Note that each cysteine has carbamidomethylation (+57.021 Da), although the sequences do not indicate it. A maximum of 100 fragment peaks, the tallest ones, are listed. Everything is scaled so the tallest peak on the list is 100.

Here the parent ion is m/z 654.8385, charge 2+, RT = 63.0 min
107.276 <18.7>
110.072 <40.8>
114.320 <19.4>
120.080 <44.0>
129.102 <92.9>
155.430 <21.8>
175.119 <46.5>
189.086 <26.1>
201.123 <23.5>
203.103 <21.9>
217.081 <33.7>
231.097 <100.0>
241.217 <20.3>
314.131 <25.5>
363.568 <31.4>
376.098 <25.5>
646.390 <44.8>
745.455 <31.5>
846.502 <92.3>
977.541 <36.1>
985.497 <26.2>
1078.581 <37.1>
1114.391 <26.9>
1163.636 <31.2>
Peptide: TETMTVSSLAIR (confident, 99%)
Modifications: none
Theoretical neutral mass: 1307.6755 Da
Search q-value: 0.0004
Protein: FERM domain-containing protein (EPB41L1, A0ABI7ZQX0)
Organism: Felis catus
Order not shown by the fragments: T1-E2, S7-I11
Peak assignments: 175.119 -> y1; 201.123 -> TV internal; 203.103 -> a2; 231.097 -> b2; 314.131 -> b3-H2O; 646.390 -> y6; 745.455 -> y7; 846.502 -> y8; 977.541 -> y9; 1078.581 -> y10

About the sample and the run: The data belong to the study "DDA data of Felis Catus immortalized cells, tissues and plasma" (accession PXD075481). The sample was prepared from Felis catus. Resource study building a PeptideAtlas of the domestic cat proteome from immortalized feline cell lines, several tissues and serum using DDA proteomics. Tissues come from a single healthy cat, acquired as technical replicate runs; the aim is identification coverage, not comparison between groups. Sample conditions: material: brain tissue; health: healthy. For digestion, trypsin was used. Fragmentation was carried out by HCD, with Q Exactive HF as the instrument.